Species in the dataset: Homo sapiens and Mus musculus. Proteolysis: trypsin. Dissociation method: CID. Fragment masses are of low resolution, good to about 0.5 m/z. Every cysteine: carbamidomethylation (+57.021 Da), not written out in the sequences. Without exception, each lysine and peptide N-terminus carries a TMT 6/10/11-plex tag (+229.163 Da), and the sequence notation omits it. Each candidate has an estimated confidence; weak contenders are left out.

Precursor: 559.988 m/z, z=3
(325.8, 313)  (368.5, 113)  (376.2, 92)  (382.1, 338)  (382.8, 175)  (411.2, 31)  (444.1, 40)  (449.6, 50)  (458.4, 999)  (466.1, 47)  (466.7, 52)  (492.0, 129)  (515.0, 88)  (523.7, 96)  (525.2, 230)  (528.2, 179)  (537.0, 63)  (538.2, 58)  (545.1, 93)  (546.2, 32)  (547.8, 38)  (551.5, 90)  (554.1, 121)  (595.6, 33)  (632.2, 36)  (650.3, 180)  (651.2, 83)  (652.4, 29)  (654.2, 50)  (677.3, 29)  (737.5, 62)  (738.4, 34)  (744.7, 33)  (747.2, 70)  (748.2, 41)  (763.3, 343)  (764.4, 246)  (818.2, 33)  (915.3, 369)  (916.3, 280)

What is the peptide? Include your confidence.
1) HAVLLPADSPSVSR: almost certain

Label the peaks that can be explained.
{"b4++": 325.8, "b5++": 382.1, "y9++": 458.4, "b7++": 466.1, "y10++ or b8-H2O++": 515.0, "b8++": 523.7, "y5": 545.1, "y5 iso1": 546.2, "parent-H2O+++": 554.1, "y6": 632.2, "b4": 650.3, "b4 iso1": 651.2, "y7": 747.2, "y7 iso1": 748.2, "b5": 763.3, "y8": 818.2, "y9": 915.3}

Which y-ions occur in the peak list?
y5, y6, y7, y8 and y9.

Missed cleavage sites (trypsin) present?
Missed cleavages: none.

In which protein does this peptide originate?
Semaphorin-4A (Sema4a, Q62178, Mus musculus), residues 306 to 319.